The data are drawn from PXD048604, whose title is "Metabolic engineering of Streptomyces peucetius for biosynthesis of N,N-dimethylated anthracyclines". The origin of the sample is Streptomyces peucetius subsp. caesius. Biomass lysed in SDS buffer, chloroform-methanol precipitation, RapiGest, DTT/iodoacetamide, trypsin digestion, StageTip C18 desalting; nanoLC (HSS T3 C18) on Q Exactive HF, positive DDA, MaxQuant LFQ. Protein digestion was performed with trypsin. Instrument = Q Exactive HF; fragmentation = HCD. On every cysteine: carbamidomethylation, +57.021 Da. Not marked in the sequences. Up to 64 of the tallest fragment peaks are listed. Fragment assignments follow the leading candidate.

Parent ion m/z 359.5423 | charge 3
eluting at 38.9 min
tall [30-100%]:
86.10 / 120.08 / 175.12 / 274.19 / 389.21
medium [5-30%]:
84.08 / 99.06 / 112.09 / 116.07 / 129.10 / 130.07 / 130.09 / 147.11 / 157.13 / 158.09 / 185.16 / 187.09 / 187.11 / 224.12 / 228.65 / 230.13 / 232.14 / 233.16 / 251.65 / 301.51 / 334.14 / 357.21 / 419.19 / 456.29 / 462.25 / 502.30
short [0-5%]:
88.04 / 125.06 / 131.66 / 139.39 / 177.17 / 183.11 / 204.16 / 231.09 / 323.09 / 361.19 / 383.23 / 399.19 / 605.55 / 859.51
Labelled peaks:
imm L/I: 86.10
y2: 274.19
y1: 175.12
imm F: 120.08
y3: 389.21
imm K-NH3: 84.08
y4^2: 251.65
y1-NH3: 158.09
y4: 502.30
b3: 357.21
imm R-NH3: 112.09
DFA internal: 334.14
imm D: 88.04
Peptide call: LKDFALDVR (high, 99%)
Modifications: none; Calculated mass: 1075.6026 Da; Error: +2.3 ppm; Matched intensity: 64%; Backbone bonds with an ion: 5 of 8; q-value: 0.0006; Organism: Streptomyces peucetius; Order taken from the database: L1-D3, F4-A5